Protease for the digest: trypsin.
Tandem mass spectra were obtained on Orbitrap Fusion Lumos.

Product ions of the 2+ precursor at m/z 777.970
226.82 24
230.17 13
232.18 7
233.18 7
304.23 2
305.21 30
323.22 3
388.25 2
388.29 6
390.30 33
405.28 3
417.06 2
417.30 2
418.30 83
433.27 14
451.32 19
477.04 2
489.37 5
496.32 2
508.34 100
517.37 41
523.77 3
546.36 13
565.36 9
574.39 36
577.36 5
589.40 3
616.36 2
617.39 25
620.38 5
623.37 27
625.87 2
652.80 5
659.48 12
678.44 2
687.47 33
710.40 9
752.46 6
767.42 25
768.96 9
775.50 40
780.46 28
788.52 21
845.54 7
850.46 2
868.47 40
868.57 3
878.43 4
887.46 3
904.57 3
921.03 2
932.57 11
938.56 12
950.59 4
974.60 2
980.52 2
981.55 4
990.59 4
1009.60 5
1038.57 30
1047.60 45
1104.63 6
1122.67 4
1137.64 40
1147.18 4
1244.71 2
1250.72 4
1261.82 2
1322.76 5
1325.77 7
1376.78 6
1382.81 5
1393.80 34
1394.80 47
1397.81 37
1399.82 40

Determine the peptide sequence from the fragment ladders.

A neutral mass of 1553.925 Da follows from the precursor at m/z 777.970 with charge 2+.

Start at 19.018 (water plus a proton) and follow the y series from the C-terminus:
y1 451.32: +432.30 = K(+304.21)
y2 508.34: +57.02 = G
y3 623.37: +115.03 = a gap consistent with D
y4 710.40: +87.03 = S
y5 767.42: +57.02 = G
y6 868.47: +101.05 = T
y7 981.55: +113.08 = L/I
y8 1038.57: +57.02 = G
y9 1137.64: +99.07 = V
From: last y ion; to: whole peptide (MH+); difference: 417.29 = L/I with the terminal +304.21

Reading the b ions from the N-terminus, with a proton (1.007) as the start:
b1 418.30: +417.29 = L/I with the terminal +304.21
b2 517.37: +99.07 = V
b3 574.39: +57.02 = G
b4 687.47: +113.08 = L/I
b5 788.52: +101.05 = T
b6 845.54: +57.02 = G
b7 932.57: +87.03 = S
b8 1047.60: +115.03 = a gap consistent with D
b9 1104.63: +57.03 = G
Final b -> MH+ less water: 432.29 = K(+304.21)

From these steps alone: (tmtpro)-LVGLTGS{115.03}GK(tmtpro). I and L are not distinguished.

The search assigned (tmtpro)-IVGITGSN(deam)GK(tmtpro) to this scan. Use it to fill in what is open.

115.03 Da is N(deam), whose residues add up to 115.027.
Peptide mass: 1553.927 Da (calculated).

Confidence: 0.99
Peak assignments:
508.34 y2
418.30 b1
1047.60 b8
517.37 b2
1137.64 y9
868.47 y6
574.39 b3
687.47 b4
390.30 a1
1038.57 y8
305.21 cleaved tag
623.37 y3
767.42 y5
788.52 b5
451.32 y1
659.48 a4
932.57 b7
768.96 p-H2O 2+
710.40 y4
845.54 b6
1104.63 b9
489.37 a2
981.55 y7
904.57 a7
850.46 y6-H2O